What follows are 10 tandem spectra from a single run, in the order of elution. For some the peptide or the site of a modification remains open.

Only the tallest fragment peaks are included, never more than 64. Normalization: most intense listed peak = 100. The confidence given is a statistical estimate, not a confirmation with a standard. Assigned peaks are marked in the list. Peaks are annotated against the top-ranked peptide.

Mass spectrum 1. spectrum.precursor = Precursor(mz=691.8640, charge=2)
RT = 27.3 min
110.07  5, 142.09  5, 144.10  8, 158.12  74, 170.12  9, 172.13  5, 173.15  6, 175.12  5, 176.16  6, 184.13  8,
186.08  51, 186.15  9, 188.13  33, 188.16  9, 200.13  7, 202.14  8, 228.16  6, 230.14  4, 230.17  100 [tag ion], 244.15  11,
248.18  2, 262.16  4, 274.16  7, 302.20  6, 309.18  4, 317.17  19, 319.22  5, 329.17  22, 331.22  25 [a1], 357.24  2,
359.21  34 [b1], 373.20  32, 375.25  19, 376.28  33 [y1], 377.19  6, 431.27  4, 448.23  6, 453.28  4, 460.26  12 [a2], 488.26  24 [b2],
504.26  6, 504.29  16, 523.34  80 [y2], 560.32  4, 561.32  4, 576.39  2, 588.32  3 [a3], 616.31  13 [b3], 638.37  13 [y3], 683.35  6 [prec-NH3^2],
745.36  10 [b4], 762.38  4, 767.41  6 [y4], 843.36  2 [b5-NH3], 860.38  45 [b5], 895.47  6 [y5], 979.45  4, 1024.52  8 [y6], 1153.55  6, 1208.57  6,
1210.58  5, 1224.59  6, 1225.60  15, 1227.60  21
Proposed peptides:
  [TMT6plex]-EQ[Deamidated]QEDFK[TMT6plex] - 99%

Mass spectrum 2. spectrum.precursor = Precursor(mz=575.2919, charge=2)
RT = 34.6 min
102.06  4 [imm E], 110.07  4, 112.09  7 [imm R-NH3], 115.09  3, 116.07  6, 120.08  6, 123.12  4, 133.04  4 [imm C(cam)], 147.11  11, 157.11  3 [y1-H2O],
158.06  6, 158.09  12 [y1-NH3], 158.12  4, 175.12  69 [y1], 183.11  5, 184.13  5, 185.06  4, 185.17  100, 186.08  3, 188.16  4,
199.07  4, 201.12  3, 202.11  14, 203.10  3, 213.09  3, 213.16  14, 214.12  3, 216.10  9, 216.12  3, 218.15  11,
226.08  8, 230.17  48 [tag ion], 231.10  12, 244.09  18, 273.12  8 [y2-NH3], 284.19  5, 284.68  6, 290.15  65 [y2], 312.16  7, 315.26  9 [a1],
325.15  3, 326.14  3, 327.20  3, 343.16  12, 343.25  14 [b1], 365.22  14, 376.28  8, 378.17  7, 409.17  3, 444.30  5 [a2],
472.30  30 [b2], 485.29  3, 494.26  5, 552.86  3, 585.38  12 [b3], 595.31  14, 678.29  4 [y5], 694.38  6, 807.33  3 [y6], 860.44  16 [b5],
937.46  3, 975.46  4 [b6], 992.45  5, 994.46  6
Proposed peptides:
  [TMT6plex]-LELC[Carbamidomethyl]DN[Deamidated]R - 98%

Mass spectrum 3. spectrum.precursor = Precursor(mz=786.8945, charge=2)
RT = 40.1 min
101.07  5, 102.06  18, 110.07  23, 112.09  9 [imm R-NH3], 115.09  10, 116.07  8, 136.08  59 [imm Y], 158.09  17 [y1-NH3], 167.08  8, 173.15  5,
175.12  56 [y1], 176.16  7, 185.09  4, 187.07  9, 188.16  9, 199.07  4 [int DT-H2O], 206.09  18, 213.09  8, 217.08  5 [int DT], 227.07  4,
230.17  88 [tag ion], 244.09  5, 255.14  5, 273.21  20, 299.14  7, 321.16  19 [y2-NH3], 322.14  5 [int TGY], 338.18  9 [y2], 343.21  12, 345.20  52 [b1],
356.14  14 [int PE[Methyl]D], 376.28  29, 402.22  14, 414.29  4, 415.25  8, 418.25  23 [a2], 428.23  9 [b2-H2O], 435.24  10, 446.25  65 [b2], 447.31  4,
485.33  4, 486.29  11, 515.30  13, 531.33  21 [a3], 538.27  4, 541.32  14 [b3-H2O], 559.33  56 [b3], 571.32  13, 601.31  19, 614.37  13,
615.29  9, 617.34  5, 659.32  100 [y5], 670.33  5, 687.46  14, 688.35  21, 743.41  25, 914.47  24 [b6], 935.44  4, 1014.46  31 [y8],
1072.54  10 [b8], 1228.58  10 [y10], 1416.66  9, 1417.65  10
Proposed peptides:
  [TMT6plex]-DTLPE[Methyl]DTGYYR - 75%
  [TMT6plex]-DTLPED[Methyl]TGYYR - 15%
Positional isomers that this scan does not fully resolve.

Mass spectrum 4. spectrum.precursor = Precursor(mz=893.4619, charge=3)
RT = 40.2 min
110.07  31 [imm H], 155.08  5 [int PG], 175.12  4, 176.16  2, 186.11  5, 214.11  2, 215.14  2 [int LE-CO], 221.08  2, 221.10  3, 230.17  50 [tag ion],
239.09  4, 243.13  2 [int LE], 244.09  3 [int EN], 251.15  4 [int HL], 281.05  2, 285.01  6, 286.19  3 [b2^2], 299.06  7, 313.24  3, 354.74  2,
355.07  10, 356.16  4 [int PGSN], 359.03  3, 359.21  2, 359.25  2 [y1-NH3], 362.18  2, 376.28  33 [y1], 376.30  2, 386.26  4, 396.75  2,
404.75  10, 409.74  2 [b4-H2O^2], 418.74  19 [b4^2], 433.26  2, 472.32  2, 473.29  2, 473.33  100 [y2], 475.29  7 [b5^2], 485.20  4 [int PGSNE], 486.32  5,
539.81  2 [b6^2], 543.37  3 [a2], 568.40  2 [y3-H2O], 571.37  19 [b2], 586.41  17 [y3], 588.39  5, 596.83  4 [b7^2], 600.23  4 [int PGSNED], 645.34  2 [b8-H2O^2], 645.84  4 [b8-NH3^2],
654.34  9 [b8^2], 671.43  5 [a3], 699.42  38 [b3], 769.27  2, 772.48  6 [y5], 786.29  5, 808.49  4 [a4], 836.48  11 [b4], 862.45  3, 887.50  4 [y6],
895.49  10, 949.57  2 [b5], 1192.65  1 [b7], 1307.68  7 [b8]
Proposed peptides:
  [TMT6plex]-IK[Succinyl]QHLENDPGSNEDADIPK[TMT6plex] - 90%

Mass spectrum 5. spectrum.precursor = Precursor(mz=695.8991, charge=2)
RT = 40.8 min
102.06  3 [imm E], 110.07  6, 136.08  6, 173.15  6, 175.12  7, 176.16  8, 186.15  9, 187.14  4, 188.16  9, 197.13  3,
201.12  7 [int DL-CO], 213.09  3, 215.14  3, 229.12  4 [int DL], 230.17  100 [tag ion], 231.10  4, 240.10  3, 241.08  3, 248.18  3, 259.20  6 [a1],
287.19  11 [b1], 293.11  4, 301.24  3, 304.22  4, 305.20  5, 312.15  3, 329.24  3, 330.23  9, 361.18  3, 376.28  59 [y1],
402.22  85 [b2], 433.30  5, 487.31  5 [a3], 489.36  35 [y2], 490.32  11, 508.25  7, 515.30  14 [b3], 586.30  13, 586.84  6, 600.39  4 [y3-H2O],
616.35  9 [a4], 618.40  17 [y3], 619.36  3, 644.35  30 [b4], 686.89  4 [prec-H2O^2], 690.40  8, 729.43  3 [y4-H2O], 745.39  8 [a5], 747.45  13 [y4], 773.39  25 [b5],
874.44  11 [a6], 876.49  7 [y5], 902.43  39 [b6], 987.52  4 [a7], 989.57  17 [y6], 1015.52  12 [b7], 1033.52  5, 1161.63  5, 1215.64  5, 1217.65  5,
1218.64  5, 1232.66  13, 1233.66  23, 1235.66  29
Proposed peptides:
  [TMT6plex]-GDLEEELK[TMT6plex] - 99%

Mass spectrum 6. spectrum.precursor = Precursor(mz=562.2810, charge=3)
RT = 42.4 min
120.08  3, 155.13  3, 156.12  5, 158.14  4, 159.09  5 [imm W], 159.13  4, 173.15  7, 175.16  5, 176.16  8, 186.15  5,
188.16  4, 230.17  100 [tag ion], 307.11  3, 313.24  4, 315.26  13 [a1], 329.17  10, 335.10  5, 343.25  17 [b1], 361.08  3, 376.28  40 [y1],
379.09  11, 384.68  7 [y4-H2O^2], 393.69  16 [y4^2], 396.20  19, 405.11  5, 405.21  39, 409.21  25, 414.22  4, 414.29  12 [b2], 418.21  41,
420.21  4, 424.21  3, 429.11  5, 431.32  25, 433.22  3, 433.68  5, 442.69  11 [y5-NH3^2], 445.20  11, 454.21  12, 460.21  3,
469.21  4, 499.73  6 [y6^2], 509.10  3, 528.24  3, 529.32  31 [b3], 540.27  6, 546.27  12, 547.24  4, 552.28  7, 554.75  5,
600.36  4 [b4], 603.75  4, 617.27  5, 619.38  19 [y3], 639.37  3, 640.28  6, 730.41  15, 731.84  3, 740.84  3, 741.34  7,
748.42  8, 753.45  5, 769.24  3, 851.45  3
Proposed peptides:
  [TMT6plex]-IADASPDEGWK[TMT6plex] and a calcium ion in place of two protons (+37.947 Da), position not fixed by the fragments - 90%

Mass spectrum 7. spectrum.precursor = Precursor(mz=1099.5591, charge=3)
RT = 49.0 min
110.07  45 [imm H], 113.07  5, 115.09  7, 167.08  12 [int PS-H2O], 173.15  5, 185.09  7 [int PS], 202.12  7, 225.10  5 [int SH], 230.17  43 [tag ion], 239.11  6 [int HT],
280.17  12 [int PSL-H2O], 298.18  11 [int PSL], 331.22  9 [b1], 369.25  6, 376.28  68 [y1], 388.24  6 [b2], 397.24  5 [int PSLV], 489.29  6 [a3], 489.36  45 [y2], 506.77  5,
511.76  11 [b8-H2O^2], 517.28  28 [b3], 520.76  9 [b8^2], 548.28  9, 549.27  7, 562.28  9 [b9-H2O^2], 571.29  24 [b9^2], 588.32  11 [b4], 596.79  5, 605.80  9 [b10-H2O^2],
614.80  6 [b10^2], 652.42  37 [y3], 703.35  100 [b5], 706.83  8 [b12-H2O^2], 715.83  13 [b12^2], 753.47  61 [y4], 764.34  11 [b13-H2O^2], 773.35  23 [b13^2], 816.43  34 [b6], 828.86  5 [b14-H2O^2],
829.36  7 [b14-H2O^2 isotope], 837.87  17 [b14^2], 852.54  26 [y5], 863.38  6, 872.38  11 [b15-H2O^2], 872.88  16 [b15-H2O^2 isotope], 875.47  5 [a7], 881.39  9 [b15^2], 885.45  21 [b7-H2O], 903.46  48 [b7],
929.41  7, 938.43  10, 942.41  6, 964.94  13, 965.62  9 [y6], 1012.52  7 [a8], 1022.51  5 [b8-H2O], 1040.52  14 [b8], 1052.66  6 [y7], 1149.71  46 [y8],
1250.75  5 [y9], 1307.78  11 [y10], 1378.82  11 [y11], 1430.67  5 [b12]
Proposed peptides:
  [TMT6plex]-TGEADLSHTSSDDESRAGTPSLVTYLK[TMT6plex] as its M+1 isotope - 99%

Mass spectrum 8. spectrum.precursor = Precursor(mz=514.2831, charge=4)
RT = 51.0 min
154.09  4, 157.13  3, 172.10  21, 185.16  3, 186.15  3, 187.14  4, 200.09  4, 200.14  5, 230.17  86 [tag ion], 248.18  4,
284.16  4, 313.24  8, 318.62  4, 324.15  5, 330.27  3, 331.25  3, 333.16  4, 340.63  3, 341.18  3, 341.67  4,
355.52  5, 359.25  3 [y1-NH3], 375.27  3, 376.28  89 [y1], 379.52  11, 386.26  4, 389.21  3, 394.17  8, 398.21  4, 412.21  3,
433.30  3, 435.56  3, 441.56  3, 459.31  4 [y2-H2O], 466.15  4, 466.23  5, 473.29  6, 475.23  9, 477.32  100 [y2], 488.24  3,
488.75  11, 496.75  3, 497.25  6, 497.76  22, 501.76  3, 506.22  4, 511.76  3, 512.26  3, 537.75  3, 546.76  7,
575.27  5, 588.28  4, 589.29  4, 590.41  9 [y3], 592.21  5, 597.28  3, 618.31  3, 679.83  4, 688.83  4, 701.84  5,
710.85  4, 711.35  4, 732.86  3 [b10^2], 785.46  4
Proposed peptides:
  [TMT6plex]-NRDLGREIENLTK[TMT6plex] and a calcium ion in place of two protons (+37.947 Da), position not fixed by the fragments - 40%

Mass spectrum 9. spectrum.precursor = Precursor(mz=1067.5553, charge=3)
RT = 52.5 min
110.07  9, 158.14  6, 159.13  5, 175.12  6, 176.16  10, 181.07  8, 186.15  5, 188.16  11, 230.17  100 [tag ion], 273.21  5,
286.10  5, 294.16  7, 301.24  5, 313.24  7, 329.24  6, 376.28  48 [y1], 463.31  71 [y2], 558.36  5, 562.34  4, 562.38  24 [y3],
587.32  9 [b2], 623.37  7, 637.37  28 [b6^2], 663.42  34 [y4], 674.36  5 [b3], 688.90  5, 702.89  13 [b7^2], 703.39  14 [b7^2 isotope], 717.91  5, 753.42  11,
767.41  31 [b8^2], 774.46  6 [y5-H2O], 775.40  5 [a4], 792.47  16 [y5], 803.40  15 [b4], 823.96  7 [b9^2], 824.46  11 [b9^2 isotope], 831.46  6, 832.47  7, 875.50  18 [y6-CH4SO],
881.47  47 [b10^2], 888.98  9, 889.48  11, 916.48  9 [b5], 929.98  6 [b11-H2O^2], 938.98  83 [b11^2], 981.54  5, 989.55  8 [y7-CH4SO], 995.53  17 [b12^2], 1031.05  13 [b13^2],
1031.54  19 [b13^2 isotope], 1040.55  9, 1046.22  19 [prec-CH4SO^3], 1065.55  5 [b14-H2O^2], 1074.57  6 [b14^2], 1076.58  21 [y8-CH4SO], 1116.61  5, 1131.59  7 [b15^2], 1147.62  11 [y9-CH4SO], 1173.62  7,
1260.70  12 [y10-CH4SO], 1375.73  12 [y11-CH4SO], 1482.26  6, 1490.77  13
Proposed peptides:
  [TMT6plex]-EK[Succinyl]SELK[TMT6plex]MEIDDLASNM[Oxidation]ETVSK[TMT6plex] - 85%

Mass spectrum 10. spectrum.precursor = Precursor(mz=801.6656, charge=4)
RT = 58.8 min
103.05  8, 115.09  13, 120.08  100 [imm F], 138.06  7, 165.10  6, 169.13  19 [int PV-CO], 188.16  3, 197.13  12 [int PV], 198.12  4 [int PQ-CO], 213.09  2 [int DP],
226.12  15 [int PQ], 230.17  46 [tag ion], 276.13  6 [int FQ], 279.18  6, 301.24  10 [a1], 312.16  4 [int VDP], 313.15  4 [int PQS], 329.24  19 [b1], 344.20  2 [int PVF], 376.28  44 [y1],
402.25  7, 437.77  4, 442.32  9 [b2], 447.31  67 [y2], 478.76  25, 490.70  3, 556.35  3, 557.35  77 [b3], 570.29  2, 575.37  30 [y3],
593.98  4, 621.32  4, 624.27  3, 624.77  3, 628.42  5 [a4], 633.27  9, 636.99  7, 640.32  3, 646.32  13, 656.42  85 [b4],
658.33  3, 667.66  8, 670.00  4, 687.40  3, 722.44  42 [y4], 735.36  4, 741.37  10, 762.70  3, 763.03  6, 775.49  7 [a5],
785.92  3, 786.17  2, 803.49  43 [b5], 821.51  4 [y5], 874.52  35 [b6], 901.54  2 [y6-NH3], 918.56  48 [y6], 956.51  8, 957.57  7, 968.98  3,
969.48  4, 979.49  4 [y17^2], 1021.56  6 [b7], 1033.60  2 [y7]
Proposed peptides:
  [TMT6plex]-VIDVFAM[Oxidation]PQSGTGVSVEAVDPVFQAK[TMT6plex] and a calcium ion in place of two protons (+37.947 Da), position not fixed by the fragments - 90%

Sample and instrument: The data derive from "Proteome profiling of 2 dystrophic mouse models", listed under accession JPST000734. Origin (species): Mus musculus. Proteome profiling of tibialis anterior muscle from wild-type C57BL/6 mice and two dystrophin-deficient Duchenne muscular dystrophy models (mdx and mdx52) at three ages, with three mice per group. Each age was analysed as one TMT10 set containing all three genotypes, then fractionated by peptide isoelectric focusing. The sample: strain: C57BL/6 background; material: tibialis anterior muscle; health: mixed: healthy and Duchenne muscular dystrophy models; time: 80 weeks of age; multiplexed genotypes: wild type, mdx, mdx52 (3 mice each); fraction: IEF fraction 18. The digest was prepared with trypsin. Mass spectrometer: Q Exactive. Fragmentation method: HCD.